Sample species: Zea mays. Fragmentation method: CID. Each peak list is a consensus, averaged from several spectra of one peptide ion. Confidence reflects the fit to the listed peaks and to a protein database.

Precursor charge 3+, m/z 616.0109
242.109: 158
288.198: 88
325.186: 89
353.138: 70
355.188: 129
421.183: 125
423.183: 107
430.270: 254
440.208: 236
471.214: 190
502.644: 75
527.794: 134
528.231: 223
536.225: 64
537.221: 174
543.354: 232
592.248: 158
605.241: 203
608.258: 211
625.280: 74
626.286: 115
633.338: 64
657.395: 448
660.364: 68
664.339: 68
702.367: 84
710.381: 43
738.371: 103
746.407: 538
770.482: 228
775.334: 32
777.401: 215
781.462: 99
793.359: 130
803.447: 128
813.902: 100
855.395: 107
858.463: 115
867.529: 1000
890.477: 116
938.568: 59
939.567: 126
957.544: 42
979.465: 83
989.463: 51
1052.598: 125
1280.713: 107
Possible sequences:
#1 [+42.0106]-AQIPNLDNAPLNLAALR, 0.99
Modifications: acetylation on the N-terminus
Calculated mass: 1845.0108 Da
Share of listed intensity explained: 54%
Residues whose order the peaks leave open: A1-Q2, P4-N5, L6-D7, L16-R17
Peaks accounted for: b2 at 242.11, y2 at 288.20, IPN internal at 325.19, b3 at 355.19, y4 at 430.27, PNLD internal at 440.21, y5 at 543.35, PNLDNA internal at 625.28, y6 at 657.40, y14++ at 746.41, y7 at 770.48, y16-NH3++ at 858.46, y8 at 867.53, y9 at 938.57, b9 at 979.47, y10 at 1052.60, y12 at 1280.71